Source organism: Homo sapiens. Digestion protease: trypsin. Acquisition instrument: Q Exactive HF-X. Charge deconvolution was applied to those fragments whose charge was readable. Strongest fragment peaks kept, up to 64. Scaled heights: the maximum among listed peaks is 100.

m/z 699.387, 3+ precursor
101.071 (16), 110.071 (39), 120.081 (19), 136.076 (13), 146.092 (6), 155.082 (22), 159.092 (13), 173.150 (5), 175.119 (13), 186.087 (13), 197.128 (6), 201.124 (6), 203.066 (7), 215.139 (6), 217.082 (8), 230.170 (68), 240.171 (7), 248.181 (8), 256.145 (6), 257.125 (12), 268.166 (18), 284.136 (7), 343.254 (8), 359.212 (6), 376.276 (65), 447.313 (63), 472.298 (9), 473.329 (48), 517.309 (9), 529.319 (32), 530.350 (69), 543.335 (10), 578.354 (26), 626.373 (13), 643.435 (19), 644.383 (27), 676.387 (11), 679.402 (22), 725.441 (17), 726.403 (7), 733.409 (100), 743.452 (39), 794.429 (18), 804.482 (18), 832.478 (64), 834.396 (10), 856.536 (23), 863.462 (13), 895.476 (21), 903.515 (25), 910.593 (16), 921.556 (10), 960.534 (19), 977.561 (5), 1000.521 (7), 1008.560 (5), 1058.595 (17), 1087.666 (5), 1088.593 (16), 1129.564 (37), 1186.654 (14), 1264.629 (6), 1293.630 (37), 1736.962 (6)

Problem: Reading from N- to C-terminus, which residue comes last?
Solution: Lysine [K].

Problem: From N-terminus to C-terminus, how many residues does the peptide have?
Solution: 16 residues in total.

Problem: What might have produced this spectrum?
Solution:
  [TMT6plex]-LADFGVAGQLTDTMAK[TMT6plex] (prob. 99%)

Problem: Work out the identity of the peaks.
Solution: y1 376.276; y2 447.313; y3 578.354; y4 679.402; y5 794.429; y6 895.476; y7 1008.560; b1 343.254; b3 529.319; b4 676.387; b5 733.409; b6 832.478; b7 903.515; b8 960.534; b9 1088.593; a6 804.482; internal AGQ 257.125; immonium Q 101.071; immonium F 120.081; intact tag 230.170

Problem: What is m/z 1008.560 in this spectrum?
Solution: m/z 1008.560 is identified as y7, representing the last 7 residues (LTDTMAK), charge 1+.

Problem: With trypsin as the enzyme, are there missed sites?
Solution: No missed sites.

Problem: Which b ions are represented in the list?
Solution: b1, b3, b4, b5, b6, b7, b8 and b9.

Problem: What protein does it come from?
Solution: Serine/threonine-protein kinase 3 (STK3, Q13188), residues 162 to 177; the same sequence is also encoded elsewhere (other genes: 1).